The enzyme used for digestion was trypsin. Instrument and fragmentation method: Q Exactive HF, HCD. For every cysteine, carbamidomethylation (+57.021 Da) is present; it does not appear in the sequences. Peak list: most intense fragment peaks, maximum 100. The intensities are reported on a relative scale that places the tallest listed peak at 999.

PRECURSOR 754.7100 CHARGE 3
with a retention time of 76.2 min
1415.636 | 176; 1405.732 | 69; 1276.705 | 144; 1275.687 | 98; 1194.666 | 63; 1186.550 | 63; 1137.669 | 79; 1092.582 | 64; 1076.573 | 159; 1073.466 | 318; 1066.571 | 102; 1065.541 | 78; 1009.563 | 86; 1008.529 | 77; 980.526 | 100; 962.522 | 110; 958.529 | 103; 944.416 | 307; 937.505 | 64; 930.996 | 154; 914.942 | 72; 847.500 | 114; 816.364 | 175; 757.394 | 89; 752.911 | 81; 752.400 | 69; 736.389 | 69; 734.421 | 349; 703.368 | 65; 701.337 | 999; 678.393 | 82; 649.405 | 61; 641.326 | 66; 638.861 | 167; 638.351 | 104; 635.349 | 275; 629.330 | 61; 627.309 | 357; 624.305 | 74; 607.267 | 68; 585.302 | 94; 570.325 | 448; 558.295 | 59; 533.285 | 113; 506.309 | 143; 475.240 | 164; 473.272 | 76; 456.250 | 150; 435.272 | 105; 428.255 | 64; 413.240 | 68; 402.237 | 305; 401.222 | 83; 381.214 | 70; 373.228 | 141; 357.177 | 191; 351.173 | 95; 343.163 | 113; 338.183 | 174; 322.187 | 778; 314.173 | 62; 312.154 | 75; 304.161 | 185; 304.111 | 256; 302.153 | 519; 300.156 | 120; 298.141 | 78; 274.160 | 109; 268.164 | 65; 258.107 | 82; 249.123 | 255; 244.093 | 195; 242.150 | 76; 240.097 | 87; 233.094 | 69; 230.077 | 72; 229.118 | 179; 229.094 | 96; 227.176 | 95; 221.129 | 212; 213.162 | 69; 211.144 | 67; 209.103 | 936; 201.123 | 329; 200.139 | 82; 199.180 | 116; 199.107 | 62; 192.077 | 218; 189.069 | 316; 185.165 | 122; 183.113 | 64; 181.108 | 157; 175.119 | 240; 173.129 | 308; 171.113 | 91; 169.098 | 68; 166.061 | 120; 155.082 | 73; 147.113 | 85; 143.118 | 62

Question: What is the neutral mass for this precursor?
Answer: Subtract 1.00728 from the m/z and multiply the result by 3: 2261.108 Da.

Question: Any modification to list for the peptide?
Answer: Negative.

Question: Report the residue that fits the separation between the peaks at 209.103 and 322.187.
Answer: The interval measures 113.084 and matches leucine or isoleucine (L/I), residue mass 113.084.

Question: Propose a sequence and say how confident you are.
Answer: {"AHLLAEVIDNLEQDPEHYR": "high"}

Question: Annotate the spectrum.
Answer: {"y1": 175.119, "a2": 181.108, "b2": 209.103, "int AEV": 300.156, "int LAE": 314.173, "b3": 322.187, "y2": 338.183, "int IDN": 343.163, "y5 2+": 351.173, "int NLE": 357.177, "int LAEV": 413.240, "b4": 435.272, "y3": 475.240, "b5": 506.309, "b6": 635.349, "y5": 701.337, "b7": 734.421, "y6": 816.364, "b8": 847.500, "y7": 944.416, "b9": 962.522, "y8": 1073.466, "b10": 1076.573, "y9": 1186.550, "y11": 1415.636}
Probable co-eluting peptide: MGLVDQLVEPLGPGVKPPEER [z=3] - b2 189.069, b3 302.153, y2 304.161, b4 401.222, y5 627.309, b7 757.394